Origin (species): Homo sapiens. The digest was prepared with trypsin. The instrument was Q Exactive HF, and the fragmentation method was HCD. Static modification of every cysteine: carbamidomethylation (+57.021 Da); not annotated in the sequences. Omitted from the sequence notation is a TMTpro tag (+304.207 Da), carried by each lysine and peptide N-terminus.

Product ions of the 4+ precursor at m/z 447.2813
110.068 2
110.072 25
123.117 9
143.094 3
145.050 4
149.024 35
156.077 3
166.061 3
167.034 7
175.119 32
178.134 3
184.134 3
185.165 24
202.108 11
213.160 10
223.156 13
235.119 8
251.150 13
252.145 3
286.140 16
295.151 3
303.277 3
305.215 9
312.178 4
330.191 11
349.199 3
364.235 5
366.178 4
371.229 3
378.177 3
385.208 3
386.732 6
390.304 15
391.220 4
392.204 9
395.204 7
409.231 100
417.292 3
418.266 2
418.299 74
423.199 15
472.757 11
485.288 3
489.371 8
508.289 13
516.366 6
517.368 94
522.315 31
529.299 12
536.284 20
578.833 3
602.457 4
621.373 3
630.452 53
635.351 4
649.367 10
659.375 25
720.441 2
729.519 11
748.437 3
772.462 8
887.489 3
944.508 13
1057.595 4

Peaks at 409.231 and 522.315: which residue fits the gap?
It works out to 113.084, which fits leucine or isoleucine (L/I) (residue mass 113.084).

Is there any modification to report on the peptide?
No modifications to list.

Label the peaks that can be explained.
175.12 y1
312.18 y2
409.23 y3
522.32 y4
659.38 y5
330.19 y5^2
772.46 y6
386.73 y6^2
887.49 y7
944.51 y8
472.76 y8^2
1057.60 y9
529.30 y9^2
578.83 y10^2
418.30 b1
517.37 b2
630.45 b3
729.52 b4
295.15 y2-NH3
391.22 y3-H2O
392.20 y3-NH3
390.30 a1
489.37 a2
602.46 a3
185.17 int. VL-CO
213.16 int. VL
223.16 int. LH-CO
235.12 int. PH
251.15 int. LH
286.14 int. LGD
364.24 int. LHI
366.18 int. DLH
385.21 int. VLGD
423.20 int. GDLH
110.07 imm H
305.22 tag ion

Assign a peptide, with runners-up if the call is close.
LVLVLGDLHIPHR
Match probability: 99%
Lower-ranked matches: -